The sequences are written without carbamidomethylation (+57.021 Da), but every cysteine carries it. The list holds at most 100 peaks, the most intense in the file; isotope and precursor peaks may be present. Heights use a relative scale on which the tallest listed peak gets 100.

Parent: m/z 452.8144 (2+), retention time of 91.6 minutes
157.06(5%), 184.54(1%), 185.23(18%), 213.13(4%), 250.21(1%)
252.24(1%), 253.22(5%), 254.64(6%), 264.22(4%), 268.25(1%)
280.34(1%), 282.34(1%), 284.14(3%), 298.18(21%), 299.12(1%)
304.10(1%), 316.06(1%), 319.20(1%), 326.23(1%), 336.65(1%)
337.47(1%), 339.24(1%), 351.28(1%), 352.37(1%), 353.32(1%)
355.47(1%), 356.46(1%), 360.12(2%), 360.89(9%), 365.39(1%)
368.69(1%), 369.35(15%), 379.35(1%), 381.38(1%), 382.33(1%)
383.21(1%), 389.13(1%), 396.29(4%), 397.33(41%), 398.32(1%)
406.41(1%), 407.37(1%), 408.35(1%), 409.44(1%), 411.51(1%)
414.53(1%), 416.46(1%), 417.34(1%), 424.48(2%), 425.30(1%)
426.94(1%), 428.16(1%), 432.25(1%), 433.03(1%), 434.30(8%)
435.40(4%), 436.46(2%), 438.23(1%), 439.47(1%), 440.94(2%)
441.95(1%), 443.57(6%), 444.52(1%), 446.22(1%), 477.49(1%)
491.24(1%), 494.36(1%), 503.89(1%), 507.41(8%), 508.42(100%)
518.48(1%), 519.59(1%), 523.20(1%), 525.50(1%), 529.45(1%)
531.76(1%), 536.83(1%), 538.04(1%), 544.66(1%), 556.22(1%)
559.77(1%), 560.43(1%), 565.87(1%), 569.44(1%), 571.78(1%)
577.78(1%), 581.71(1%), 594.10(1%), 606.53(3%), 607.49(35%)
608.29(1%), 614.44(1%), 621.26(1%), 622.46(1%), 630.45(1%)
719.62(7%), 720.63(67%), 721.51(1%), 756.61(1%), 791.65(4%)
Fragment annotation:
508.42 → y4+
607.49 → y5+ +V
720.63 → y6+ +I
360.89 → y6++
791.65 → y7+ +A
396.29 → y7++
397.33 → b4+
157.06 → a2+
369.35 → a4+
185.23 → y1+ or b2+
298.18 → y2+ or b3+
398.32 → b4+ M+1
608.29 → y5+ M+1
721.51 → y6+ M+1
Suggested sequence: LAIVPILR[Label:13C(6)15N(4)]
Probability correct: 0.99
Other contenders: -
Mods: a heavy SILAC label on R8
Calculated mass: 903.6145 Da
Share of listed intensity explained: 72%
Backbone bonds with an ion: 4 of 7
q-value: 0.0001
Protein match: Uracil phosphoribosyltransferase (upp, A6QIV6)
Location: 72-79
Organism: Staphylococcus aureus
Observed mass: 903.614 Da

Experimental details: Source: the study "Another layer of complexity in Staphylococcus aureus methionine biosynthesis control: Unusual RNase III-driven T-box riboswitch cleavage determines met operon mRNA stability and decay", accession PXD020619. Sample source (organism): Staphylococcus aureus subsp. aureus str. Newman. Protease for the digest: trypsin. The fragments were produced by CID. Fragments were measured at unit resolution, so match them within 0.5 m/z.